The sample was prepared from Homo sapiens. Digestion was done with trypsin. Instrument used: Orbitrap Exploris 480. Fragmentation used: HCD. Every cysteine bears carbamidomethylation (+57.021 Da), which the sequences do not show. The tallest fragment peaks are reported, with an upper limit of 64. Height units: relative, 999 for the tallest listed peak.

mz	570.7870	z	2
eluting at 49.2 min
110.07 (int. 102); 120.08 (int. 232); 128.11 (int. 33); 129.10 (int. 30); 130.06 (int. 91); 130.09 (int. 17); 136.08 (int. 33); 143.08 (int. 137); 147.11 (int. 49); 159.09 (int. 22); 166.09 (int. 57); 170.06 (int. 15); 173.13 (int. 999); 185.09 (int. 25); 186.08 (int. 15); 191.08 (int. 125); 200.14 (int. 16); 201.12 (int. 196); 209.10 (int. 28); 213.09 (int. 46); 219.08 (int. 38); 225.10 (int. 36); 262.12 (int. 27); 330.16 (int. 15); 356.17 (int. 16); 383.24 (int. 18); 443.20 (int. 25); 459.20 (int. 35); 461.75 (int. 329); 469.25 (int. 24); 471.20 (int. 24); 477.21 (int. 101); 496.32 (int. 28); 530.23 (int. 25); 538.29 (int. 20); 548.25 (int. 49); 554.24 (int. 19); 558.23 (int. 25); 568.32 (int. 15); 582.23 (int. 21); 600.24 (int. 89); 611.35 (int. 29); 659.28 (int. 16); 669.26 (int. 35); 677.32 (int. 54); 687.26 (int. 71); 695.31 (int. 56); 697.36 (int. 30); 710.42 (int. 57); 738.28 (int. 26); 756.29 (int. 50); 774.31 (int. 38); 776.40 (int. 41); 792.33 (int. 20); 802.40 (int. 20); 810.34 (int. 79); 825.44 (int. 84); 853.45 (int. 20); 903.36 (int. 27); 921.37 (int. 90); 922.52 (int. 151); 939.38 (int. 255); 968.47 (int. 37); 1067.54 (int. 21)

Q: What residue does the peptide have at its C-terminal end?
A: Lysine, symbol K.

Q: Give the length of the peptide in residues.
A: 10 residues long.

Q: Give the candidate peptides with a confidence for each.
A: SMPDVDLHVK, probability 0.99

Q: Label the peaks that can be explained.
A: 110.07 immonium H, 129.10 y1-H2O, 130.09 y1-NH3, 147.11 y1, 191.08 a2, 219.08 b2, 383.24 y3, 461.75 y8++, 496.32 y4, 611.35 y5, 677.32 PDVDLH internal, 710.42 y6, 825.44 y7

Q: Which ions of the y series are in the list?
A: y1, y3, y4, y5, y6, y7 and y8.